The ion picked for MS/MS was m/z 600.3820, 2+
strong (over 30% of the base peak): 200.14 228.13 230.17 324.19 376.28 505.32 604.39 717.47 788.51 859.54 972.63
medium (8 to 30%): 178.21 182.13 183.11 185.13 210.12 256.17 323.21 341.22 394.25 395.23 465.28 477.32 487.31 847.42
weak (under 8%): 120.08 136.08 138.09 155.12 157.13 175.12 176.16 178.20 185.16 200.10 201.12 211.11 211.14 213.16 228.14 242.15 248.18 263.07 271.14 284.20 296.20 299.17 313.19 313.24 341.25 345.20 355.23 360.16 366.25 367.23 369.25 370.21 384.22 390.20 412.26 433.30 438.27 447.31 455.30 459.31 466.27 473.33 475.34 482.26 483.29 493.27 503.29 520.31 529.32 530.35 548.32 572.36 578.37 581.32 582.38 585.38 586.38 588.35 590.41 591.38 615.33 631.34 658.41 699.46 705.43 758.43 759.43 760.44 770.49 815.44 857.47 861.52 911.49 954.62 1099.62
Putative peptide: QVLAAIVEK(tmt)
Match probability: 0.99
Lower-ranked matches: none
Modified residues: a TMT 6/10/11-plex tag on K9; Calculated monoisotopic mass: 1198.7488 Da; Error: +0.5 ppm; Explained intensity: 75%; Organism: Mus musculus; Residues whose order the peaks leave open: Q1-V2
Fragment annotation: y3 604.39, y2 505.32, y1 376.28, y4 717.47, y5 788.51, a2 200.14, y6 859.54, y7 972.63, cleaved tag 230.17, b3-NH3 324.19, b2 228.13, b4-NH3 395.23, b2-H2O 210.12, b3 341.22, b3-H2O 323.21, int(LAA) 256.17, b4-H2O 394.25, int(LA) 185.13, b5-H2O 465.28, y2-H2O 487.31, b4 412.26, b5-NH3 466.27, int(LA-CO) 157.13, int(VLAA) 355.23, int(VLA) 284.20, b5 483.29, b2-NH3 211.11, int(VL) 213.16, a5 455.30, int(LAAI) 369.25, int(VL-CO) 185.16, y3-H2O 586.38, p-H2O++ 591.38, b6-H2O 578.37, y4-H2O 699.46, y5-H2O 770.49, y7-H2O 954.62

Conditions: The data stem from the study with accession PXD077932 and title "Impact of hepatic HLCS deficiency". Sample from Mus musculus. Recorded for this sample: run type: fraction series; material: liver; genotype: Hlcs floxed; time: 24 h fasted; tmt mix: eGFP-injected control and iCre-injected Hlcs liver knockout; fraction: 1. Digested with trypsin. Precursors were fragmented using HCD; instrument: Orbitrap Fusion Lumos.